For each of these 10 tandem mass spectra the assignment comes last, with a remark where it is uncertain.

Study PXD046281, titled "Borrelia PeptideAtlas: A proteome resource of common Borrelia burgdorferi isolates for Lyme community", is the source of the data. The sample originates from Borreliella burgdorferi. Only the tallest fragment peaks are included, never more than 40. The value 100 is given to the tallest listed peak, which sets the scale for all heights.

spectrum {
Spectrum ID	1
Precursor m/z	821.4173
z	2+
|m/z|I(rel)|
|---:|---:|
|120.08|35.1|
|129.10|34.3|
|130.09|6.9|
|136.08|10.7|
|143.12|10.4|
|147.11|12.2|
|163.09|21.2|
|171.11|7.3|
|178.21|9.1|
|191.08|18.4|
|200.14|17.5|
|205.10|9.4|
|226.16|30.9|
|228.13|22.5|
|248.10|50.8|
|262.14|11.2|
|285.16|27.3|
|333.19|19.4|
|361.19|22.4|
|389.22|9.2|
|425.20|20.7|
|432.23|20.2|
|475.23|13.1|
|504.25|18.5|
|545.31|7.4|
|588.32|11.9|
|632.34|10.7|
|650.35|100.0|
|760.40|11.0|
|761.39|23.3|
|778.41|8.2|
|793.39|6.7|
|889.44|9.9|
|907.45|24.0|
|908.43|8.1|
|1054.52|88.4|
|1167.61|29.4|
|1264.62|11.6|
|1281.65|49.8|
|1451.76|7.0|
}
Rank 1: [Acetyl]-FGINIFEQPKYDK via the M+1 peak
Conf.: good
Assignments: 147.11 y1; 262.14 y2; 425.20 y3; 650.35 y5; 778.41 y6; 907.45 y7; 1054.52 y8; 1167.61 y9; 1281.65 y10; 1451.76 y12; 129.10 y1-H2O; 130.09 y1-NH3; 632.34 y5-H2O; 760.40 y6-H2O; 761.39 y6-NH3; 889.44 y7-H2O; 1264.62 y10-NH3; 143.12 internal-GI-CO; 171.11 internal-GI; 200.14 internal-IN-CO; 226.16 internal-PK; 228.13 internal-IN; 285.16 internal-GIN; 389.22 internal-PKY; 504.25 internal-NIFE; 120.08 imm F; 136.08 imm Y

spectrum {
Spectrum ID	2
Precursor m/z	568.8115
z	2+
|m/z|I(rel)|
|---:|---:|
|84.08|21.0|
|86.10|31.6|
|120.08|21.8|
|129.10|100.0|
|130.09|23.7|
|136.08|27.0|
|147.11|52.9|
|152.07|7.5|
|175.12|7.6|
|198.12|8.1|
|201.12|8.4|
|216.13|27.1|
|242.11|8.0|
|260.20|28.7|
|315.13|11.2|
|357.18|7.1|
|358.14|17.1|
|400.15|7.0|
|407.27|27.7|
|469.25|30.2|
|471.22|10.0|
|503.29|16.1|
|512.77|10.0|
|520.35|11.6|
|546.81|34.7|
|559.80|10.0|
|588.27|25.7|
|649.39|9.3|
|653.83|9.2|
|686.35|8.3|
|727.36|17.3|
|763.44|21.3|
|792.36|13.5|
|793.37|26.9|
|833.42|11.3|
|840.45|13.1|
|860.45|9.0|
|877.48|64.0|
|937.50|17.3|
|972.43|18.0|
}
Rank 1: [Acetyl]-SKNNEIFLK via the M+2 peak
Conf.: good
Assignments: 147.11 y1; 260.20 y2; 407.27 y3; 520.35 y4; 649.39 y5; 763.44 y6; 877.48 y7; 503.29 y8++; 129.10 y1-H2O; 130.09 y1-NH3; 860.45 y7-NH3; 357.18 internal-NEI; 358.14 internal-NNE; 471.22 internal-NNEI; 84.08 imm K-NH3; 86.10 imm L/I; 120.08 imm F

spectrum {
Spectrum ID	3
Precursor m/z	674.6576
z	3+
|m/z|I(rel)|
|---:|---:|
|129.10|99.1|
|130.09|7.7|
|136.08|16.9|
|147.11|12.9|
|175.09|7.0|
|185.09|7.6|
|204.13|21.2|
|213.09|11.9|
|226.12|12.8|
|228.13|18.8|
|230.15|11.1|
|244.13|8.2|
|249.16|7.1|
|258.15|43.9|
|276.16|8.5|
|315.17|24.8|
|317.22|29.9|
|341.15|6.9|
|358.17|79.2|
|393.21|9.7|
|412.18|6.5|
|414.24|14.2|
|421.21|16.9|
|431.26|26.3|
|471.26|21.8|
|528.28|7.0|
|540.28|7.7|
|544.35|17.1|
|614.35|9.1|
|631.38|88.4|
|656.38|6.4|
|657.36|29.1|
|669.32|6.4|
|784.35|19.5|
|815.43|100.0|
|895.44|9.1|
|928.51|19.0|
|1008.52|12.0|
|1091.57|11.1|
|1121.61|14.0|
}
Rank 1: unassigned

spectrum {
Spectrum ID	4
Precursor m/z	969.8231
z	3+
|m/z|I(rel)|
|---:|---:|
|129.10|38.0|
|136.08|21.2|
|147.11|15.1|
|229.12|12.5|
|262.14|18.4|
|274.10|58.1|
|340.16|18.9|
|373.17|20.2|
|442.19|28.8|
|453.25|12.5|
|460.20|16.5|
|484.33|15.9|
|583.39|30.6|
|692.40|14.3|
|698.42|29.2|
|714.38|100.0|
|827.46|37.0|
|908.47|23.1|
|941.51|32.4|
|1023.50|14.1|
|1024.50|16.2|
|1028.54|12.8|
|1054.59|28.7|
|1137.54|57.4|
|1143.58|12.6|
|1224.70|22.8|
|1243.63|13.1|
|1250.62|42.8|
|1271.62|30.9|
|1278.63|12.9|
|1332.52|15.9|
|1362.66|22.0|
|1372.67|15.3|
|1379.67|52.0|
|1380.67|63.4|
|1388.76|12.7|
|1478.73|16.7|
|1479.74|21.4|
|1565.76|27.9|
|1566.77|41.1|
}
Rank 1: RTLLVDESNNETM[Oxidation]YGLLNLPNQIDK via the M+1 peak
Conf.: firm
Assignments: 147.11 y1; 262.14 y2; 714.38 y6; 941.51 y8; 1054.59 y9; 1224.70 y11; 484.33 b4; 583.39 b5; 698.42 b6; 827.46 b7; 1028.54 b9; 1271.62 b11; 1372.67 b12; 129.10 y1-H2O; 1243.63 a11; 229.12 internal-ID; 340.16 internal-PNQ; 453.25 internal-LPNQ; 136.08 imm Y

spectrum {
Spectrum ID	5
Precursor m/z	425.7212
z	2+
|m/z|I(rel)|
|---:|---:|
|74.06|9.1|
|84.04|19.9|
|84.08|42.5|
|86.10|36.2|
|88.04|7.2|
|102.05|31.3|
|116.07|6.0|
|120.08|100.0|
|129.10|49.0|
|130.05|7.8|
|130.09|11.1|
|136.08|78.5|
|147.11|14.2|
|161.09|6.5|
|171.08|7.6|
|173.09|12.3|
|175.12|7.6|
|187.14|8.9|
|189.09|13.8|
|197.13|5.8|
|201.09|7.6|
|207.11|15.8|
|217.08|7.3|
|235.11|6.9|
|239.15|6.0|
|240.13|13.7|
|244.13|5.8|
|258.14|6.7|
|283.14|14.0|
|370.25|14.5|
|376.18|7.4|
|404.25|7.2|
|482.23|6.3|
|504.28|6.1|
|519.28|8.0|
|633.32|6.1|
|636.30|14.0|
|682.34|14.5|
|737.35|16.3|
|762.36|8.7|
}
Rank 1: no confident match

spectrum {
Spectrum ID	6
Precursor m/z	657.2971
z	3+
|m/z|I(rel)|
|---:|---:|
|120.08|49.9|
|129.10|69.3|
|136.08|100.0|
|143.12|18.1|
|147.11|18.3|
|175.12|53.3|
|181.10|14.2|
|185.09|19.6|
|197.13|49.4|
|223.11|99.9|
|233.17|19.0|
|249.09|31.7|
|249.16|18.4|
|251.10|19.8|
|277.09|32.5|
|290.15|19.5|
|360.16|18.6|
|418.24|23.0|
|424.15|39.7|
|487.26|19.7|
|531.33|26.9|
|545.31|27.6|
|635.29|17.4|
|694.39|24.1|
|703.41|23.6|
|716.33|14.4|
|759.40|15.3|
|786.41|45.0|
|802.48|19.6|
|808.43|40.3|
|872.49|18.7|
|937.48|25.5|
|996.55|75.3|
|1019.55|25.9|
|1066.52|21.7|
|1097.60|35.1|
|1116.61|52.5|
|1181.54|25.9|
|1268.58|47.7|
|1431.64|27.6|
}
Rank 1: M[Oxidation]EFLYSDEENYLKDR via the M+2 peak
Conf.: firm
Assignments: 175.12 y1; 290.15 y2; 418.24 y3; 531.33 y4; 694.39 y5; 808.43 y6; 937.48 y7; 1066.52 y8; 1181.54 y9; 1268.58 y10; 1431.64 y11; 716.33 y11++; 277.09 b2; 424.15 b3; 360.16 b3-CH4SO; 249.09 a2; 635.29 p-CH4SO+++; 223.11 internal-YS-CO; 251.10 internal-YS; 120.08 imm F; 136.08 imm Y

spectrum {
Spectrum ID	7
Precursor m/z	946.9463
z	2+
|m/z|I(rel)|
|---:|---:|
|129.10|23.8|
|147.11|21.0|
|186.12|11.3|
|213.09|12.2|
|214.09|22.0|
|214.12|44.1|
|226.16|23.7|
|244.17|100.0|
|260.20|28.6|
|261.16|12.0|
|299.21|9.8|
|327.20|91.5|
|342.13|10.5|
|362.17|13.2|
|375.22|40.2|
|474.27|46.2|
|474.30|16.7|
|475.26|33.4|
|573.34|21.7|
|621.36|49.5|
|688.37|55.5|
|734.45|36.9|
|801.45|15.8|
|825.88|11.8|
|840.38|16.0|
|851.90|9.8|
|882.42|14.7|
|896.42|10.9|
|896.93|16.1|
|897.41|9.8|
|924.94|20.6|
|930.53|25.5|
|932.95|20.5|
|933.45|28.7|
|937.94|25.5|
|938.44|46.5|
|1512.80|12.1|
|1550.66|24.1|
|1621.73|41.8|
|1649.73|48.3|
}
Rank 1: unknown

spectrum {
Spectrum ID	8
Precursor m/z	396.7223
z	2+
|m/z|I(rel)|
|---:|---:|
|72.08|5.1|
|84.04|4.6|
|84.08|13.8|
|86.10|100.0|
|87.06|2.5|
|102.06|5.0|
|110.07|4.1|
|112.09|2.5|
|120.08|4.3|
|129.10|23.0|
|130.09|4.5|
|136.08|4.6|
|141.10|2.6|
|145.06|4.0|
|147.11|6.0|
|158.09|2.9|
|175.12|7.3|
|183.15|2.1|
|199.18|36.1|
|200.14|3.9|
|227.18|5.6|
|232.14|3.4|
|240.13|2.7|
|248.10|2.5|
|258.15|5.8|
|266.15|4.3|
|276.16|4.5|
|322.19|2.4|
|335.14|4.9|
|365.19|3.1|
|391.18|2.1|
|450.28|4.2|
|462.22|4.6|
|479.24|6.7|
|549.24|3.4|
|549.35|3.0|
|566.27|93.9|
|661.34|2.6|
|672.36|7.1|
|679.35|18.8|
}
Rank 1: KLSAN[Deamidated]EK via the M+2 peak
Conf.: firm
Assignments: 147.11 y1; 276.16 y2; 391.18 y3; 462.22 y4; 258.15 b5++; 129.10 y1-H2O; 130.09 y1-NH3; 84.04 imm E-H2O; 84.08 imm K-NH3; 86.10 imm L/I; 102.06 imm E

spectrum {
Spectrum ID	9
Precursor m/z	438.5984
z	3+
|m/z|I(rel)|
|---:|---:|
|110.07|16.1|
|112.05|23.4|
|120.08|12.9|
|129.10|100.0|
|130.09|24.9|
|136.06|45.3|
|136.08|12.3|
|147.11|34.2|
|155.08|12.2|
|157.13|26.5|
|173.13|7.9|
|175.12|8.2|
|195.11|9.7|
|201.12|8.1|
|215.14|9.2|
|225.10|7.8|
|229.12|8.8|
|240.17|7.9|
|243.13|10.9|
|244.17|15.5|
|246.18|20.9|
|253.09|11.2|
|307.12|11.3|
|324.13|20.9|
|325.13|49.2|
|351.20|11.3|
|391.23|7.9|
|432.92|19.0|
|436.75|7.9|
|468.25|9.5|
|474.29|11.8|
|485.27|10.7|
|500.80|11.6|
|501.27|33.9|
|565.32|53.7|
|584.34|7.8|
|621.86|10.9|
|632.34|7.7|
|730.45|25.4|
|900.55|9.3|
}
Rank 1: no reliable match

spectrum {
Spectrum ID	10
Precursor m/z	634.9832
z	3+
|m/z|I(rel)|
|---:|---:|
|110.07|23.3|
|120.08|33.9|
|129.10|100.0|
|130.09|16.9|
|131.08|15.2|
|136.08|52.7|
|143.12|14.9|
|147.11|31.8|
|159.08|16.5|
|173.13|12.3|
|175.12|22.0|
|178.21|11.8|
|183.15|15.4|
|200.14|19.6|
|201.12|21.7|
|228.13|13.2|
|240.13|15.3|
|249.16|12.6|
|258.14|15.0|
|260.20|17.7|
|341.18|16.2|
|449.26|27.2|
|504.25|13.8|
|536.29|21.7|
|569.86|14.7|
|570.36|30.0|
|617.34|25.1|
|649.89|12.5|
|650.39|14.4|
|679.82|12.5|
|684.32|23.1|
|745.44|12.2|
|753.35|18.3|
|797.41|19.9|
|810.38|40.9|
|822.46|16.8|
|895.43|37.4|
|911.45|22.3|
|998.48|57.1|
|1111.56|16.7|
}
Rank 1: LDNYERISNKES[Phospho]ILK via the M+1 peak
Conf.: fair
Assignments: 147.11 y1; 260.20 y2; 797.41 y6; 911.45 y7; 998.48 y8; 1111.56 y9; 129.10 y1-H2O; 130.09 y1-NH3; 201.12 a2; 136.08 imm Y